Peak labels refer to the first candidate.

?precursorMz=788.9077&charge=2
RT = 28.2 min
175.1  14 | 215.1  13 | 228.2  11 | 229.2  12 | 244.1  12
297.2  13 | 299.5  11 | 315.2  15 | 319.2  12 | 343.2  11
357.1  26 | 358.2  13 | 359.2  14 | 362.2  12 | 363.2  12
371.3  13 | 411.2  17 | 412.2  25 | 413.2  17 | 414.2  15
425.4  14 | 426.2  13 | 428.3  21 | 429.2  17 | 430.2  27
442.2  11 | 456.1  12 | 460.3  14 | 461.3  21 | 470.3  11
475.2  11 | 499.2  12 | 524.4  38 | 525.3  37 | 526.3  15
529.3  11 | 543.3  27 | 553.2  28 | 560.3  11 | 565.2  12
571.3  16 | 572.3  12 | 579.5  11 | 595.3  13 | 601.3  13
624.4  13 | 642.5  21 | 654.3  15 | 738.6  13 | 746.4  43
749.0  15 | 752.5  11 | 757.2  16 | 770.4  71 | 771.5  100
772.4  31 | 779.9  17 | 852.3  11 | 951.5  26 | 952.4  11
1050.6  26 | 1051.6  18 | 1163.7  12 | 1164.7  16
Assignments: 371.3 y3 +HSK; 428.3 y4 +G; 565.2 y5 +H; 852.3 y8 +DTA; 951.5 y9 +V; 1050.6 y10 +V; 1163.7 y11 +L; 228.2 b3 +AGV; 343.2 b4 +D; 411.2 y4-NH3; 315.2 a4; 499.2 a6; 779.9 precursor-H2O++; 952.4 y9 isotope; 1051.6 y10 isotope
Ranked matches:
1. AGVDALVVDTAHGHSK	very high, 99%
Modified residues: none
Chemical formula: C67H109N21O23
Theoretical neutral mass: 1575.8005 Da
Precursor mass error: +0.2 ppm
Matched intensity: 19%
Bond coverage: 9 of 15
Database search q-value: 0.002
Residues whose order the peaks leave open: A1-V3, D9-A11, H14-K16

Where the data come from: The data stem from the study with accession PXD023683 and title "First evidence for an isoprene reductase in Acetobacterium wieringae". Sample details: organism: enrichment culture (Acetobacterium wieringae and Comamonas sp.); material: cells; medium: H2/bicarbonate minimal medium; treatment: no isoprene; time: 10 days. The sample was digested using trypsin. The spectra come from Orbitrap Fusion Lumos, and fragmentation was by HCD. MS2 resolution: low (0.5 m/z tolerance).